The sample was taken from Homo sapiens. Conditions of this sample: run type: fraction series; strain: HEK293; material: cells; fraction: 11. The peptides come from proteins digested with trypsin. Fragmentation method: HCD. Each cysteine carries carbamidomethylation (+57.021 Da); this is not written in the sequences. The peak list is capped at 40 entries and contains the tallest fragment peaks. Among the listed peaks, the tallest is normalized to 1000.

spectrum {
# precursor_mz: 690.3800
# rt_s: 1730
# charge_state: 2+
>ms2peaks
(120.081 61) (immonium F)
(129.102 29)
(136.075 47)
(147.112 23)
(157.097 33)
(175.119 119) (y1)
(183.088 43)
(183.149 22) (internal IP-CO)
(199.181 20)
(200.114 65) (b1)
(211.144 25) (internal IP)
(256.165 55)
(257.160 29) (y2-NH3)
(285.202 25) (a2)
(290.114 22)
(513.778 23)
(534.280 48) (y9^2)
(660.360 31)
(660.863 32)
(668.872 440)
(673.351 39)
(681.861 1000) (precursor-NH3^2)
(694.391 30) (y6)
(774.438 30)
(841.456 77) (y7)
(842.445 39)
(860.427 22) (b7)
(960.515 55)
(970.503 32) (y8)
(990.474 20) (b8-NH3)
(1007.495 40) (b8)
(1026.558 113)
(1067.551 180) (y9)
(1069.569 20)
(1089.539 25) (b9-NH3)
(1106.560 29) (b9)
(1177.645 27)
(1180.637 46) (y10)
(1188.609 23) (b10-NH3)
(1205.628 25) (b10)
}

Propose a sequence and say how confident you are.
[+43.0058]-RIPEFSSFVVR
Match confidence: very likely

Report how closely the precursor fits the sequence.
The deviation from the calculated m/z of 690.3751 is +7.0 ppm.

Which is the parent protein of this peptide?
Aspartate--tRNA ligase, mitochondrial (DARS2, Q6PI48), residues 40 to 50.

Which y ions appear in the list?
y1, y6, y7, y8, y9 and y10.